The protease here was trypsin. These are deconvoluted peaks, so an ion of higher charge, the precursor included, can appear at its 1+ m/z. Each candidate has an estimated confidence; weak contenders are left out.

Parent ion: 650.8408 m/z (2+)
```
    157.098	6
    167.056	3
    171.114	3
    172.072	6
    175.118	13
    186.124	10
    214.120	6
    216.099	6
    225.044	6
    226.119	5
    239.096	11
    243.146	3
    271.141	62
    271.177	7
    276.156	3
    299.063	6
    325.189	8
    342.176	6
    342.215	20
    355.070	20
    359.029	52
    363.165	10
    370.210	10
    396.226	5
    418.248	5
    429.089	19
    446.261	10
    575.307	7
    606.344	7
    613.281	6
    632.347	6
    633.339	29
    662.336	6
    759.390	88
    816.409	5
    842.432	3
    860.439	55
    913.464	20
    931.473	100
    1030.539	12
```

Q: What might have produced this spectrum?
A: VGNVATPSEGLEK
Confidence in the match: almost certain

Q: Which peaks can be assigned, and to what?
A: {"157.10": "b2", "171.11": "internal VA", "172.07": "internal GN", "186.12": "internal NV-CO", "214.12": "internal NV", "243.15": "a3", "271.14": "b3", "276.16": "y2", "342.18": "internal GNVA", "342.22": "a4", "370.21": "b4", "446.26": "y4", "575.31": "y5", "613.28": "internal PSEGLE", "662.34": "y6", "759.39": "y7", "842.43": "y8-H2O", "860.44": "y8", "913.46": "y9-H2O", "931.47": "y9", "1030.54": "y10"}